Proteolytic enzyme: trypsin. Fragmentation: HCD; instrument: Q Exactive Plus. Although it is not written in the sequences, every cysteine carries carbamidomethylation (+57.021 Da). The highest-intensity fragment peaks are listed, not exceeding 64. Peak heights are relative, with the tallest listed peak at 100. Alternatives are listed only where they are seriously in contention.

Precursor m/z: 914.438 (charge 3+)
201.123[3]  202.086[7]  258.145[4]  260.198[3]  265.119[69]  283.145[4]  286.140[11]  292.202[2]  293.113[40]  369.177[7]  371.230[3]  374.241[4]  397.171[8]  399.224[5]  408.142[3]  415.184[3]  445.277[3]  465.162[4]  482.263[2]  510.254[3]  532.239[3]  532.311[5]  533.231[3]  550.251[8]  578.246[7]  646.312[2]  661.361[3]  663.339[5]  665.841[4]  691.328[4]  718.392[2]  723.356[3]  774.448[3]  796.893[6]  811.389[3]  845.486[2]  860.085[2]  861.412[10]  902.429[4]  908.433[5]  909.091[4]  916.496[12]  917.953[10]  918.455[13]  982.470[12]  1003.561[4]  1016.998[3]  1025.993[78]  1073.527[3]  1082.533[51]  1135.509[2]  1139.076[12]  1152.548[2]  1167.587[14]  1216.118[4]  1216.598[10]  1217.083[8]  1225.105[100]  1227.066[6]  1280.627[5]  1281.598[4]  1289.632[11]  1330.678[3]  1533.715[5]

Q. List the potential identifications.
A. YEN(deam)GLISEIEFDREEPTWSANIK, 0.99

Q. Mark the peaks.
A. 1225.105 y21++, 1025.993 y17++, 265.119 a2, 1082.533 y18++, 293.113 b2, 1167.587 y20++, 918.455 y15++ isotope, 1139.076 y19++, 916.496 y8, 982.470 y16++, 286.140 internal-N(deam)GL, 1289.632 y22++, 1216.598 y21-NH3++, 917.953 y15++, 861.412 y14++, 550.251 a5, 578.246 b5, 796.893 y13++, 399.224 internal-N(deam)GLI, 1280.627 y22-H2O++, 532.311 y5, 663.339 a6, 908.433 parent-H2O+++, 691.328 b6, 665.841 y11++, 374.241 y3, 465.162 b4, 258.145 y5-NH3++, 408.142 b3, 415.184 internal-EN(deam)GL, 371.230 internal-GLIS, 1016.998 y17-H2O++, 260.198 y2, 1330.678 y11, 1073.527 y18-H2O++, 723.356 y12++, 201.123 internal-IS, 445.277 y4, 860.085 y22+++, 718.392 y6